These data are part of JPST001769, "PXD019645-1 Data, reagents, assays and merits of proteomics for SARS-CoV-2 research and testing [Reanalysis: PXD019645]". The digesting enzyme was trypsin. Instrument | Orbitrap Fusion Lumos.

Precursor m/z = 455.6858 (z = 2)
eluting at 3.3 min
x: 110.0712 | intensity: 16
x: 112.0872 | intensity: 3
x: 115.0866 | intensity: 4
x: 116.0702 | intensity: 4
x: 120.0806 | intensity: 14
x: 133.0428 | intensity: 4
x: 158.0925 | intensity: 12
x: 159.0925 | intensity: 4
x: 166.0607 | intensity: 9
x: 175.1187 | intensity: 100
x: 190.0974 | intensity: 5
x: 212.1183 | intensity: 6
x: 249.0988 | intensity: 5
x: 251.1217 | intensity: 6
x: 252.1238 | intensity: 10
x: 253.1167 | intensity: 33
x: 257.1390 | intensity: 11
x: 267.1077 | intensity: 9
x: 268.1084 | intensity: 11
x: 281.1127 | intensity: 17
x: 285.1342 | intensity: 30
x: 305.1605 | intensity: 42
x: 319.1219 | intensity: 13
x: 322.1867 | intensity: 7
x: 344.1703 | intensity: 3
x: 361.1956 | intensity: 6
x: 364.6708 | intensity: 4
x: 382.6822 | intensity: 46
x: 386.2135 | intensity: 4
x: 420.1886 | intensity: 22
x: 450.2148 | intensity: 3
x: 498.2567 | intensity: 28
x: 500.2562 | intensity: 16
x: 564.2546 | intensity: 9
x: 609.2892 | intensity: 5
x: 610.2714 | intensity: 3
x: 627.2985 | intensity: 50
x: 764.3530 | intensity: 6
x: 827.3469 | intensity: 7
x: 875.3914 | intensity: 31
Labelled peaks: 112.0872 -> imm R-NH3; 133.0428 -> a1; 158.0925 -> y1-NH3; 159.0925 -> imm W; 175.1187 -> y1; 319.1219 -> a2; 386.2135 -> y4-CH4SO; 450.2148 -> y4; 500.2562 -> y5-CH4SO; 564.2546 -> y5
Leading candidate: C(cam)WNGM(ox)AR
Match confidence: probable
Modifications: carbamidomethylation on C1 and oxidation on M5; Monoisotopic mass: 909.3585 Da; Error: -1.6 ppm; Bonds covered: 3 of 6; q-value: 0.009; Order not fixed by the main ion series: C1-W2, G4-A6